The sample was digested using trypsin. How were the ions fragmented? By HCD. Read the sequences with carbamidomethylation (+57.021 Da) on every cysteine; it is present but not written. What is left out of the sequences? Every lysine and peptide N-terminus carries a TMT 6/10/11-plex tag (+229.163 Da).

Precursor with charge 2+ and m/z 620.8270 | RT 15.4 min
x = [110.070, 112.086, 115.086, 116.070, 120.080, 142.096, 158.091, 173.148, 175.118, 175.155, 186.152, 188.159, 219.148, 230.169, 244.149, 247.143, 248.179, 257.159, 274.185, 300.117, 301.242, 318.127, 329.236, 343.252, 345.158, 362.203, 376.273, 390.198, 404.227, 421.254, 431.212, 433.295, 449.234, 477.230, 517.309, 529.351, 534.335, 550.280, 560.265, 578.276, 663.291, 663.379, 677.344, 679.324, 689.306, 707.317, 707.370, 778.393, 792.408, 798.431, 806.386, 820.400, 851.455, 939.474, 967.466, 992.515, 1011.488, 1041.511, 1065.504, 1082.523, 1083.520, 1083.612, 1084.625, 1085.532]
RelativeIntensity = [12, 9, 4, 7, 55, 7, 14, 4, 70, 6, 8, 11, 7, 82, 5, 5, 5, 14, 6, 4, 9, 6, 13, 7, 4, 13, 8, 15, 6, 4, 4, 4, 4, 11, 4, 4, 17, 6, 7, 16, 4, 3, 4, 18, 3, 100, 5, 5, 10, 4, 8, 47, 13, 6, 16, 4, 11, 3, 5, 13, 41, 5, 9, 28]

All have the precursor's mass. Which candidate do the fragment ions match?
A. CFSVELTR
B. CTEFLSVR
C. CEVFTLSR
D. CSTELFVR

Pick D, CSTELFVR.

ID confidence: 0.99
What each peak is:
  175.12 y1
  274.19 y2
  421.25 y3
  534.34 y4
  663.38 y5
  851.46 y7
  390.20 b1
  477.23 b2
  578.28 b3
  707.32 b4
  820.40 b5
  967.47 b6
  158.09 y1-NH3
  257.16 y2-NH3
  404.23 y3-NH3
  517.31 y4-NH3
  560.27 b3-H2O
  689.31 b4-H2O
  362.20 a1
  449.23 a2
  550.28 a3
  679.32 a4
  792.41 a5
  939.47 a6
  219.15 internal-FV-CO
  247.14 internal-FV
  300.12 internal-STE-H2O
  318.13 internal-STE
  431.21 internal-STEL
  112.09 R-NH3 immonium
  120.08 F immonium
  230.17 whole tag